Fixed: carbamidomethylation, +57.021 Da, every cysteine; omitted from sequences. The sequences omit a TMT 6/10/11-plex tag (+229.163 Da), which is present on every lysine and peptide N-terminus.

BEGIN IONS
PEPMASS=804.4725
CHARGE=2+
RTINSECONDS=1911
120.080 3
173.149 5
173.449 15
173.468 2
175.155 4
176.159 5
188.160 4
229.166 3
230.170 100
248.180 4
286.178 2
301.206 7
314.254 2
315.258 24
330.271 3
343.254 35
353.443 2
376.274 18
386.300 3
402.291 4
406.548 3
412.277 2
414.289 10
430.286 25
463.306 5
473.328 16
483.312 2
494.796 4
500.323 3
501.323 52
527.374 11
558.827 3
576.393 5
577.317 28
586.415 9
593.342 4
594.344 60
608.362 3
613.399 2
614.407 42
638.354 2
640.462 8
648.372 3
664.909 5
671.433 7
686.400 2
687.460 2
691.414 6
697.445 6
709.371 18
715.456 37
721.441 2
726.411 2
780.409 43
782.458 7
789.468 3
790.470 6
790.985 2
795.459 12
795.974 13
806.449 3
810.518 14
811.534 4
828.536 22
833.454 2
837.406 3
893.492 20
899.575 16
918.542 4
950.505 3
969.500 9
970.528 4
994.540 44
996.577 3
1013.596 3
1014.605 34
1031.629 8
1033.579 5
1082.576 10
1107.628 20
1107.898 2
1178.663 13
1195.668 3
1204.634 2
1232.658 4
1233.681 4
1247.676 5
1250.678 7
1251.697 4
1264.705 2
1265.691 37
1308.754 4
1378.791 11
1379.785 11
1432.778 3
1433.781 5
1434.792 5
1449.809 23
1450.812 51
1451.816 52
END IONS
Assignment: LSAITIADW(diox)K - good
Mods: dioxidation on W9
Elemental formula: C68[13C]8H124N14[15N]2O21
Monoisotopic mass: 1606.9336 Da
Precursor error: -2.0 ppm
Intensity explained: 61%
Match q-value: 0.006
Measured neutral mass: 1606.930 Da
Order taken from the database: none
Ions assigned:
cleaved tag 230.170
y2 594.344
b3 501.323
y6 994.540
y4 780.409
b4 614.407
y9 1265.691
b5 715.456
b1 343.254
b8 1014.605
y2-NH3 577.317
b2 430.286
a1 315.258
b6 828.536
y5 893.492
y7 1107.628
y1 376.274
y3 709.371
a3 473.328
b7 899.575
y8 1178.663
a4 586.415
b5-H2O 697.445
y9-H2O 1247.676
a2 402.291
a5 687.460
b3-H2O 483.312
internal-AIT 286.178
b2-H2O 412.277

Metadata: Species: Arabidopsis thaliana. Experimental condition: material: seedling. Digestion: trypsin. The measurements used Q Exactive as the mass spectrometer and HCD for fragmentation.